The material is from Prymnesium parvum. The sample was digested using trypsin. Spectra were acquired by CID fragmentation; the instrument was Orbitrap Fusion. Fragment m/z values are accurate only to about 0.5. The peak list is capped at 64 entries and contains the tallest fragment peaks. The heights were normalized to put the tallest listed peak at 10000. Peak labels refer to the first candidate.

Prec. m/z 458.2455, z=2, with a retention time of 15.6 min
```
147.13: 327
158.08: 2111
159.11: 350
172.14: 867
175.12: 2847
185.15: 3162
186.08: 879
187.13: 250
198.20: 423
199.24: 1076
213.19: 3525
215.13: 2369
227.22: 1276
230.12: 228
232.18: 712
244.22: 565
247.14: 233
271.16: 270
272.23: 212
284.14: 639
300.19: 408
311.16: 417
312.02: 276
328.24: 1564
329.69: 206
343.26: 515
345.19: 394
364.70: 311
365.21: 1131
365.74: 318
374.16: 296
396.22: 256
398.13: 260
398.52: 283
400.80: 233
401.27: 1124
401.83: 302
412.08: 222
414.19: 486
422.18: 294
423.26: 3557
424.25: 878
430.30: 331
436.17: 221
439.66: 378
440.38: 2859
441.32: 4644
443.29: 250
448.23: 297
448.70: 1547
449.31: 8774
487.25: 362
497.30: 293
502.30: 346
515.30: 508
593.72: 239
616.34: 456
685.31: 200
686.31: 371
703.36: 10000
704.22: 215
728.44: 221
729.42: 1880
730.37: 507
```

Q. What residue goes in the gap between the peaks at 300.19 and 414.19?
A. Gap: 114.00 | Match: asparagine (N) | Residue mass: 114.04

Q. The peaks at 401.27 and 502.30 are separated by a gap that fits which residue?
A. The separation is 101.03, consistent with threonine (T) at residue mass 101.05.

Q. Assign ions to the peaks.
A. 703.36 (y6), 449.31 (p-H2O^2), 213.19 (b2), 185.15 (a2), 175.12 (y1), 158.08 (y1-NH3), 401.27 (y3), 515.30 (b5), 414.19 (b4), 616.34 (y5), 300.19 (b3), 686.31 (y6-NH3), 502.30 (y4), 497.30 (b5-H2O), 396.22 (b4-H2O), 704.22 (y6 isotope), 685.31 (y6-H2O)

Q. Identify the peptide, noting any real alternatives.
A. LVSNTPER (prob. 0.99)

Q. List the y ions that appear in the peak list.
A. y1, y3, y4, y5 and y6.

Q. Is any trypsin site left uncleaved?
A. There are none.